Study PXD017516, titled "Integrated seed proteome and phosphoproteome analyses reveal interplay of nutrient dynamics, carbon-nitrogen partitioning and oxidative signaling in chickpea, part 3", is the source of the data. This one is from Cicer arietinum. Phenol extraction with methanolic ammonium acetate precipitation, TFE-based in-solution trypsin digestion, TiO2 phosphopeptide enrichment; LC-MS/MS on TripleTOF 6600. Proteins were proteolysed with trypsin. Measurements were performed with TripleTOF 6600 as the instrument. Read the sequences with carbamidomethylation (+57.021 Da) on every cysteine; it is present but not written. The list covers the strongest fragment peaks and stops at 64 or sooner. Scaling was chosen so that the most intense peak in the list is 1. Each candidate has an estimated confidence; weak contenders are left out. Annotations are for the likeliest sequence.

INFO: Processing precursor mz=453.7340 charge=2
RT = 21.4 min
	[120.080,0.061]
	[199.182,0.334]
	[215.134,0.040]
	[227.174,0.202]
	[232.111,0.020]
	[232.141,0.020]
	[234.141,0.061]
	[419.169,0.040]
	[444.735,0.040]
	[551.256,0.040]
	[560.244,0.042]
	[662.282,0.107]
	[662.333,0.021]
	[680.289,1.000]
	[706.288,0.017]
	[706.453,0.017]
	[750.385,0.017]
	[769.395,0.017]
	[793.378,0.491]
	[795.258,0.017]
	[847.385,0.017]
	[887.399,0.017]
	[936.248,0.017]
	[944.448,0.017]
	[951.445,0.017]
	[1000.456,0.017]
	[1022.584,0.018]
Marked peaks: 234.141 is y2 | 551.256 is y5 | 680.289 is y6 | 793.378 is y7 | 227.174 is b2 | 662.282 is y6-H2O | 199.182 is a2 | 444.735 is precursor-H2O^2
Candidate sequences:
1. LLEDMASK (fairly confident)
Modified residues: none | Formula: C38H67N9O14S | Mass error: +0.7 ppm | Bonds covered: 4 of 7 | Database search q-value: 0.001 | From protein: UDP-N-acetylglucosamine diphosphorylase 1-like (LOC101512555, A0A3Q7XCG7) | Location: 250-257 | Measured neutral mass: 905.453 Da | Residues the ladder does not order: D4-A6, S7-K8